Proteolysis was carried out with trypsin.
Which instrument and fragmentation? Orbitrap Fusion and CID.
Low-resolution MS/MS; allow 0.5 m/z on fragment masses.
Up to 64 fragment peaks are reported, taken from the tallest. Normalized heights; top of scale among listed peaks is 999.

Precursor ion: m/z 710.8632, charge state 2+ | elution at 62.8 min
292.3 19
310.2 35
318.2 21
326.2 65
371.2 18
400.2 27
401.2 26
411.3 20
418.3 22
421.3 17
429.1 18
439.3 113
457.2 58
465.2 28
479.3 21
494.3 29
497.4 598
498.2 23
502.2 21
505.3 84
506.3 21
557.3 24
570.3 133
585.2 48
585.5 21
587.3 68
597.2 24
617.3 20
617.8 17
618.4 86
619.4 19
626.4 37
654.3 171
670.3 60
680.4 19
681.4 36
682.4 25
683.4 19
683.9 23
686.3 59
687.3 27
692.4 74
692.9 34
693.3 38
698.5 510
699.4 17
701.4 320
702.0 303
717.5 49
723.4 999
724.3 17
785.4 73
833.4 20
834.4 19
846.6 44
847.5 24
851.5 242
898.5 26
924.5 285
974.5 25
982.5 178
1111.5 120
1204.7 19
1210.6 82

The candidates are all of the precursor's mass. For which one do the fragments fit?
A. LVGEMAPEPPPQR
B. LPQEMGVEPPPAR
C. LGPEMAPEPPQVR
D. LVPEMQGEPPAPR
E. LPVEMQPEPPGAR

E (LPVEMQPEPPGAR).

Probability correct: 99%
Identified fragments: y7 at 723.4 | y5 at 497.4 | b6 at 698.5 | precursor-H2O++ at 702.0 | b8 at 924.5 | y8 at 851.5 | y9 at 982.5 | y12++ at 654.3 | b5 at 570.3 | y10 at 1111.5 | b4 at 439.3 | y11 at 1210.6 | y6 at 626.4 | b6-NH3 at 681.4 | b3 at 310.2 | y4 at 400.2 | y5 isotope at 498.2 | y5-H2O at 479.3 | y8-H2O at 833.4 | b6-H2O at 680.4 | b3-H2O at 292.3 | b4-H2O at 421.3 | b6 isotope at 699.4 | y7 isotope at 724.3